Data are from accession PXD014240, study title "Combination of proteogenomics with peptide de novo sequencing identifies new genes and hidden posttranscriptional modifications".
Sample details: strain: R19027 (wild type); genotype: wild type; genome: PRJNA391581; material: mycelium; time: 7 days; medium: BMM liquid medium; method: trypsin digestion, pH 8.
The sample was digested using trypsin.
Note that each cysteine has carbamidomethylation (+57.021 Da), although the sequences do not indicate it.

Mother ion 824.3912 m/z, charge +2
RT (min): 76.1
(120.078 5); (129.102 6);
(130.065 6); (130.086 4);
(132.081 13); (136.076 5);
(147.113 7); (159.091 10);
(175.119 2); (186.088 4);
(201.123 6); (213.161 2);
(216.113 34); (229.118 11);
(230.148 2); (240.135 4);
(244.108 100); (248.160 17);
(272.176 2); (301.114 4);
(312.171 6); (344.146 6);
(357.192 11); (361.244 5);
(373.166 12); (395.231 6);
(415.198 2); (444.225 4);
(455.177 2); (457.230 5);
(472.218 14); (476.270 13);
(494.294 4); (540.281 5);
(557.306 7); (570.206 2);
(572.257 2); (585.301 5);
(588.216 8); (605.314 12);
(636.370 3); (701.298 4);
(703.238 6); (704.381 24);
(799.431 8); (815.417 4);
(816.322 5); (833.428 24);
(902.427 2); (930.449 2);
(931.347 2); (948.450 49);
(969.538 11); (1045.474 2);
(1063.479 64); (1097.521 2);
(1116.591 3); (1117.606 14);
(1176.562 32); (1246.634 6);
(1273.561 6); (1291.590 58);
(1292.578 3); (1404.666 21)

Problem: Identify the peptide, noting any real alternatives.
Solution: GWLDLDN(+0.98)EVEDITK, 99%

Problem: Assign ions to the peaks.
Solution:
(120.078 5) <n/a>; (129.102 6) <y1-H2O>;
(130.065 6) <n/a>; (130.086 4) <y1-NH3>;
(132.081 13) <n/a>; (136.076 5) <n/a>;
(147.113 7) <y1>; (159.091 10) <W immonium>;
(175.119 2) <n/a>; (186.088 4) <n/a>;
(201.123 6) <int LD-CO>; (213.161 2) <n/a>;
(216.113 34) <a2>; (229.118 11) <int LD>;
(230.148 2) <y2-H2O>; (240.135 4) <n/a>;
(244.108 100) <b2>; (248.160 17) <y2>;
(272.176 2) <n/a>; (301.114 4) <n/a>;
(312.171 6) <n/a>; (344.146 6) <int DLD>;
(357.192 11) <b3>; (361.244 5) <y3>;
(373.166 12) <n/a>; (395.231 6) <n/a>;
(415.198 2) <int WLD>; (444.225 4) <a4>;
(455.177 2) <n/a>; (457.230 5) <int LDLD>;
(472.218 14) <b4>; (476.270 13) <y4>;
(494.294 4) <n/a>; (540.281 5) <n/a>;
(557.306 7) <a5>; (570.206 2) <n/a>;
(572.257 2) <n/a>; (585.301 5) <b5>;
(588.216 8) <n/a>; (605.314 12) <y5>;
(636.370 3) <n/a>; (701.298 4) <n/a>;
(703.238 6) <n/a>; (704.381 24) <y6>;
(799.431 8) <n/a>; (815.417 4) <y7-H2O>;
(816.322 5) <n/a>; (833.428 24) <y7>;
(902.427 2) <n/a>; (930.449 2) <y8-H2O>;
(931.347 2) <n/a>; (948.450 49) <y8>;
(969.538 11) <n/a>; (1045.474 2) <y9-H2O>;
(1063.479 64) <y9>; (1097.521 2) <n/a>;
(1116.591 3) <n/a>; (1117.606 14) <n/a>;
(1176.562 32) <y10>; (1246.634 6) <n/a>;
(1273.561 6) <n/a>; (1291.590 58) <y11>;
(1292.578 3) <n/a>; (1404.666 21) <y12>

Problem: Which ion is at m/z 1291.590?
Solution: At m/z 1291.590: y11, corresponding to the last 11 residues (DLDNEVEDITK), charge 1+.

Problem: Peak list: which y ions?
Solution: y1, y2, y3, y4, y5, y6, y7, y8, y9, y10, y11 and y12.

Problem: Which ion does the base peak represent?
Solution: Peak at m/z 244.108, assigned b2: the first 2 residues (GW), charge 1+.

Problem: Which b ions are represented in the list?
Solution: b2, b3, b4 and b5.